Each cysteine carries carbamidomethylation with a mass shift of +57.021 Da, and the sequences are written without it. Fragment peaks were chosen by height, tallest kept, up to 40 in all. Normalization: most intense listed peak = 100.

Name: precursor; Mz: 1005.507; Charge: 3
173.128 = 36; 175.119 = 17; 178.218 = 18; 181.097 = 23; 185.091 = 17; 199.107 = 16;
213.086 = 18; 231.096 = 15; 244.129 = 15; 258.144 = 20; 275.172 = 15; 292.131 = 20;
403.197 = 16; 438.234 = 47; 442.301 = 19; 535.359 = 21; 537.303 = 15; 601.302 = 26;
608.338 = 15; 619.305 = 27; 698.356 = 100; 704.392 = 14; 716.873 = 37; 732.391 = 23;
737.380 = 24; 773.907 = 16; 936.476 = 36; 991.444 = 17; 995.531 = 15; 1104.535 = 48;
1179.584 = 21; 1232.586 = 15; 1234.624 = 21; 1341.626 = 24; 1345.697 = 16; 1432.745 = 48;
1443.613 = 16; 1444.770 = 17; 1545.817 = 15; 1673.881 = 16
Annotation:
a2+ 173.13
y2-NH3+ 258.14
y2+ 275.17
y3+ 438.23
b4+ 442.30
y4+ 537.30
y5+ 608.34
b12++ 716.87
y6+ 737.38
y8+ 936.48
b12+ 1432.75
b13+ 1545.82
b14+ 1673.88
Proposed peptide: SLKIEFRDNLTDLQYNQAQEAVYQK
Estimated probability: 0.90
Mods: none
Calculated mass: 3013.5145 Da
Cleavages seen: 10 of 24
Organism: Flavobacterium johnsoniae

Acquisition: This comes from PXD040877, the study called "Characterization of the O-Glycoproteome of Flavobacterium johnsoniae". Species: Flavobacterium johnsoniae UW101. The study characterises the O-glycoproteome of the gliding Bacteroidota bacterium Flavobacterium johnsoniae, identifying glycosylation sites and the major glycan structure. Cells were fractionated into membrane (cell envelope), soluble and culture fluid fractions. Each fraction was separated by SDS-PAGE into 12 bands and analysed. Proteolysis was carried out with trypsin. Tandem mass spectra were obtained on Orbitrap Fusion Lumos.